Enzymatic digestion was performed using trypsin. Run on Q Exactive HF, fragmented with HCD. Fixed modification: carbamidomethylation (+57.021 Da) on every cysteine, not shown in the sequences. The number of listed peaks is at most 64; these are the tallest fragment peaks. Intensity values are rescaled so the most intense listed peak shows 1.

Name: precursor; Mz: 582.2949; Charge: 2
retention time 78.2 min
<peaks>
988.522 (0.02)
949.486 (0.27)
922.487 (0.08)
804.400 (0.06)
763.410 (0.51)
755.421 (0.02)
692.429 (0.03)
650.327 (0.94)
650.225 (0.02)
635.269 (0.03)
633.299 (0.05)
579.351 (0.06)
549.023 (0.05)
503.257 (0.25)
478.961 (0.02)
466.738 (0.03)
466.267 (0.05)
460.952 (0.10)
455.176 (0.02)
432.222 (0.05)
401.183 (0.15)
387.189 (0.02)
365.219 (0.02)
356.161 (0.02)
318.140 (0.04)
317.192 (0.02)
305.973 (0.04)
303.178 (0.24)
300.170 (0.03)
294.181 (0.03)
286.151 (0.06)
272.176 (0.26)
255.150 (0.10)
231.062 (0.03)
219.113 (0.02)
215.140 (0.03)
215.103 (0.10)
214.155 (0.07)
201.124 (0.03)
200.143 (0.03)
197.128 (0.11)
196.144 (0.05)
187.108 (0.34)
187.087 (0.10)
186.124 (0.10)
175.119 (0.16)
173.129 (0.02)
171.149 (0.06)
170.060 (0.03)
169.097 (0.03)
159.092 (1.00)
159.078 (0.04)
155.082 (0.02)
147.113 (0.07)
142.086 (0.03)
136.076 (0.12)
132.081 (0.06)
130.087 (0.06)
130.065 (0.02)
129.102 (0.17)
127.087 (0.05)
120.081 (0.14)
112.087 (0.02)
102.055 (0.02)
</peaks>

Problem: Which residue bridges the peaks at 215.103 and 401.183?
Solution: Peak-to-peak difference 186.080; matches tryptophan (W), residue mass 186.079.

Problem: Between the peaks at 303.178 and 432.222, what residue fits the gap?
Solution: The gap is 129.044, which matches glutamate (E), residue mass 129.043.

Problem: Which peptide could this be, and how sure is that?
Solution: N(+0.98)VWIFAEQR, probability 98%

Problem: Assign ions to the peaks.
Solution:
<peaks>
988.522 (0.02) [unknown]
949.486 (0.27) [y_7]
922.487 (0.08) [unknown]
804.400 (0.06) [unknown]
763.410 (0.51) [y_6]
755.421 (0.02) [unknown]
692.429 (0.03) [unknown]
650.327 (0.94) [y_5]
650.225 (0.02) [unknown]
635.269 (0.03) [unknown]
633.299 (0.05) [y_5-NH3]
579.351 (0.06) [unknown]
549.023 (0.05) [unknown]
503.257 (0.25) [y_4]
478.961 (0.02) [unknown]
466.738 (0.03) [y_7-NH3²⁺]
466.267 (0.05) [unknown]
460.952 (0.10) [unknown]
455.176 (0.02) [unknown]
432.222 (0.05) [y_3]
401.183 (0.15) [b_3]
387.189 (0.02) [unknown]
365.219 (0.02) [unknown]
356.161 (0.02) [unknown]
318.140 (0.04) [unknown]
317.192 (0.02) [unknown]
305.973 (0.04) [unknown]
303.178 (0.24) [y_2]
300.170 (0.03) [int(WI)]
294.181 (0.03) [unknown]
286.151 (0.06) [y_2-NH3]
272.176 (0.26) [int(WI-CO)]
255.150 (0.10) [unknown]
231.062 (0.03) [unknown]
219.113 (0.02) [int(FA)]
215.140 (0.03) [unknown]
215.103 (0.10) [b_2]
214.155 (0.07) [unknown]
201.124 (0.03) [unknown]
200.143 (0.03) [unknown]
197.128 (0.11) [unknown]
196.144 (0.05) [unknown]
187.108 (0.34) [a_2]
187.087 (0.10) [unknown]
186.124 (0.10) [unknown]
175.119 (0.16) [y_1]
173.129 (0.02) [unknown]
171.149 (0.06) [unknown]
170.060 (0.03) [unknown]
169.097 (0.03) [unknown]
159.092 (1.00) [Imm-W]
159.078 (0.04) [unknown]
155.082 (0.02) [unknown]
147.113 (0.07) [unknown]
142.086 (0.03) [unknown]
136.076 (0.12) [unknown]
132.081 (0.06) [unknown]
130.087 (0.06) [unknown]
130.065 (0.02) [unknown]
129.102 (0.17) [unknown]
127.087 (0.05) [unknown]
120.081 (0.14) [Imm-F]
112.087 (0.02) [Imm-R-NH3]
102.055 (0.02) [Imm-E]
</peaks>

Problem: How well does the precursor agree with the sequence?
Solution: Referenced to the computed m/z of 582.2958, the error is -1.6 ppm.

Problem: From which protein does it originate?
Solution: Alpha-subunit of electron transfer flavoprotein (etfA1, Q188I8), residues 12 to 20.

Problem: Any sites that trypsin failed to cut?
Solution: Zero missed sites.